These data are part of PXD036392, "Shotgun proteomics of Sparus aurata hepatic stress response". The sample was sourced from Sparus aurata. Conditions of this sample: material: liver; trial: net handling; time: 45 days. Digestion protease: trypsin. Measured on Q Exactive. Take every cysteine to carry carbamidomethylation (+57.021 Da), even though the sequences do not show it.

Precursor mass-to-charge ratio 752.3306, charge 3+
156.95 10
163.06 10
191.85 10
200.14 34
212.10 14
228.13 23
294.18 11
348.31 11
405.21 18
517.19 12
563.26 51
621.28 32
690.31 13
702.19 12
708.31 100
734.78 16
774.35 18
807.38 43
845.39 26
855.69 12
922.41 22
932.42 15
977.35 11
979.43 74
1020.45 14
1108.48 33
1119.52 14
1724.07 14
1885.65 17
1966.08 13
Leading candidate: YRQDPNASSGAEGDVSSERET, 0.99
Modified residues: none; Chemical formula: C89H139N29O40; Theoretical neutral mass: 2253.9734 Da; Explained intensity: 65%; Order not fixed by the main ion series: Y1-D4, P5-N6, S9-A11, S17-E18, R19-T21
Marked peaks: 212.10 [internal PN] | 405.21 [y(3)] | 563.26 [b(4)] | 621.28 [y(5)] | 690.31 [y(6)-H2O] | 708.31 [y(6)] | 774.35 [b(6)] | 807.38 [y(7)] | 845.39 [b(7)] | 922.41 [y(8)] | 932.42 [b(8)] | 979.43 [y(9)] | 1108.48 [y(10)]